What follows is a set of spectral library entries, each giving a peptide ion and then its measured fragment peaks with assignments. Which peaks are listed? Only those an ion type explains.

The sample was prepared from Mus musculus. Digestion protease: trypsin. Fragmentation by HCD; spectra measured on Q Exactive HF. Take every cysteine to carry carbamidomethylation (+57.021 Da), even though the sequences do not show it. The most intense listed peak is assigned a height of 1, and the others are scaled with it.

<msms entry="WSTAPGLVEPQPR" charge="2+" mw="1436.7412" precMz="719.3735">
<mzs>127.09 155.08 159.09 169.10 175.12 226.12 255.14 256.11 268.17 272.17 274.12 357.15 375.17 428.19 496.28 496.78 497.28 626.32 725.39 838.47 895.49 992.55 1063.58 1164.63 1251.66</mzs>
<intensities>0.04 0.17 0.58 0.04 0.15 0.05 0.11 0.05 0.06 0.04 0.14 0.30 0.03 0.03 0.03 0.06 0.37 0.12 0.17 0.04 0.17 1.00 0.10 0.11 0.04</intensities>
<label>"internal PG-CO" "internal PG" "W immonium" "internal AP" "y1" "internal PQ" "y2-NH3" "b2-H2O" "internal PGL" "y2" "b2" "b3-H2O" "b3" "b4-H2O" "internal PGLVE" "y9++" "y4" "y5" "y6" "y7" "y8" "y9" "y10" "y11" "y12"</label>
</msms>
Match probability: 0.99